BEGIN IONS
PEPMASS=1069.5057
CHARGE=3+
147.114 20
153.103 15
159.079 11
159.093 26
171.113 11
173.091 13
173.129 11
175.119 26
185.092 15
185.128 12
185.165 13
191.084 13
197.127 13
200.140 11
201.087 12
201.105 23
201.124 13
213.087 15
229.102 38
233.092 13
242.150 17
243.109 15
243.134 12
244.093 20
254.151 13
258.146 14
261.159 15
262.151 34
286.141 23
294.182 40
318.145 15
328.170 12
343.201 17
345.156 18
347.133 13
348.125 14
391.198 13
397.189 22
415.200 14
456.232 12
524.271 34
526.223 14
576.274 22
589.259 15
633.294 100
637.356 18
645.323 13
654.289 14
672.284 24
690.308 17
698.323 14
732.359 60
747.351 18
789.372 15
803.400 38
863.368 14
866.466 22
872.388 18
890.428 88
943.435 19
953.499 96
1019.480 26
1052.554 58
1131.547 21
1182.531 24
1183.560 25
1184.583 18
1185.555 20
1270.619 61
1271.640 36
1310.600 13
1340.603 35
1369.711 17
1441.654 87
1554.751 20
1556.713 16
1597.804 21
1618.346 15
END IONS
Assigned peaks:
147.114: y(1)
242.150: int ALG
258.146: a(3)
286.141: b(3)
294.182: y(2)
328.170: int PMV
343.201: int TQL
348.125: int MES
415.200: int SPMV
524.271: y(4)
637.356: y(5)
672.284: b(7)-H2O
690.308: b(7)
789.372: b(8)
866.466: y(7)
872.388: b(9)-H2O
943.435: b(10)-H2O
953.499: y(8)
1052.554: y(9)
1131.547: b(12)
1270.619: y(11)
1369.711: y(12)
1597.804: y(14)
Best candidate: DGISSETVTALGMMESPMVSMVSTQLTEFK
Assignment confidence: strong, 90%
Modified residues: none
Molecular formula: C135H224N32O49S4
Calculated monoisotopic mass: 3205.4903 Da
Share of listed intensity explained: 33%
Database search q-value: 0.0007
Source protein: Mediator of RNA polymerase II transcription subunit 13-like (MED13L, Q71F56)
Position in protein: 885-914
Species: Homo sapiens
Neutral mass: 3205.495 Da

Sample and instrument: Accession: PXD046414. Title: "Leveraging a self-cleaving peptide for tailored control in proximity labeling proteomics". The biological material was derived from Homo sapiens. The sample: material: cells; extract: streptavidin pull-down of biotinylated proteins. Enzyme: trypsin. Data were collected on Q Exactive HF. Fragments with a clear isotope pattern were recalculated as singly charged ions.